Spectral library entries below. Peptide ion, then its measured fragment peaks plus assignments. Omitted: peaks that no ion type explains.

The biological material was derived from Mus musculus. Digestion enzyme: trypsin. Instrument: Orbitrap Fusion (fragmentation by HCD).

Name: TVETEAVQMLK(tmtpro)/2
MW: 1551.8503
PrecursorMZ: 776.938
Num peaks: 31
102.055 5 imm(E)
104.053 7 imm(M)
173.129 36 a2
201.088 5 int EA
201.124 32 b2
203.104 6 int ET-CO
211.109 5 int VE-H2O
213.088 16 int ET-H2O
217.138 10 int ML-CO
228.135 9 int VQ
229.118 5 int VE
231.098 16 int ET
245.132 5 int ML
284.125 6 int TEA-H2O
302.136 17 int TEA
305.216 18 tag ion
312.156 12 b3-H2O
330.167 17 b3
413.205 10 b4-H2O
431.179 10 int ETEA
431.213 6 b4
451.322 95 y1
542.248 10 b5-H2O
564.407 100 y2
613.286 22 b6-H2O
695.448 55 y3
805.494 8 y4-H2O
806.480 24 y4-NH3
823.506 52 y4
922.576 30 y5
993.615 18 y6
P(correct): 99%

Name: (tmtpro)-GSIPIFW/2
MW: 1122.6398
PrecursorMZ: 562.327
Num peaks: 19
120.081 100 imm(F)
159.092 16 imm(W)
183.150 19 int IP-CO
205.098 62 y1
211.145 15 int IP
305.215 2 tag ion
352.167 38 y2
358.213 3 int PIF
362.238 10 b1
421.275 9 a2
431.259 7 b2-H2O
449.270 61 b2
534.359 43 a3
544.345 15 b3-H2O
659.407 19 b4
744.496 22 a5
772.491 58 b5
891.563 3 a6
919.560 5 b6
P(correct): 95%